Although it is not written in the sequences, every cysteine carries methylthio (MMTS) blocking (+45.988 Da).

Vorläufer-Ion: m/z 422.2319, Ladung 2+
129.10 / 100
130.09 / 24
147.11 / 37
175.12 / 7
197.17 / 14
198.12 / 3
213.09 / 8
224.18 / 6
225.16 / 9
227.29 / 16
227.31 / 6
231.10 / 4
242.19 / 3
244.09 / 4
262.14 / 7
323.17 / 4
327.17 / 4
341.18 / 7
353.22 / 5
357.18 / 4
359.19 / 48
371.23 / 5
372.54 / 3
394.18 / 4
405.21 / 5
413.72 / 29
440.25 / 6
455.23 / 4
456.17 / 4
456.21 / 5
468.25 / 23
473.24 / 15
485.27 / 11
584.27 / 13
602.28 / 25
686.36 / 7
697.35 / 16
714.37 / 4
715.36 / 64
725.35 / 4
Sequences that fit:
1) KLENPDK (very high, 99%)
Modified residues: none | Formula: C36H62N10O13 | Theoretical neutral mass: 842.4498 Da | Precursor mass error: -0.6 ppm | Bond coverage: 6 of 6 | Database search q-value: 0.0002 | Stretches of unproven order: none
Peak annotations: 129.10 = y1-H2O | 130.09 = y1-NH3 | 147.11 = y1 | 213.09 = int. PD | 224.18 = b2-H2O | 225.16 = b2-NH3 | 242.19 = b2 | 244.09 = int. EN | 262.14 = y2 | 341.18 = y3-H2O | 353.22 = b3-H2O | 357.18 = int. LEN | 359.19 = y3 | 371.23 = b3 | 413.72 = precursor-NH3++ | 455.23 = y4-H2O | 456.17 = int. ENPD | 456.21 = y4-NH3 | 468.25 = b4-NH3 | 473.24 = y4 | 485.27 = b4 | 584.27 = y5-H2O | 602.28 = y5 | 697.35 = b6 | 715.36 = y6

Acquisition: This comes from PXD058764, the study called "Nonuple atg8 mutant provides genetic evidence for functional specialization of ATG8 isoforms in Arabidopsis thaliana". organism=Arabidopsis thaliana. The sample: strain: Col-0; material: seedlings, 7-day-old; extract: streptavidin pull-down of biotinylated proteins, on-bead trypsin digest. Proteolysis: trypsin. Acquired on Orbitrap Exploris 480 with HCD.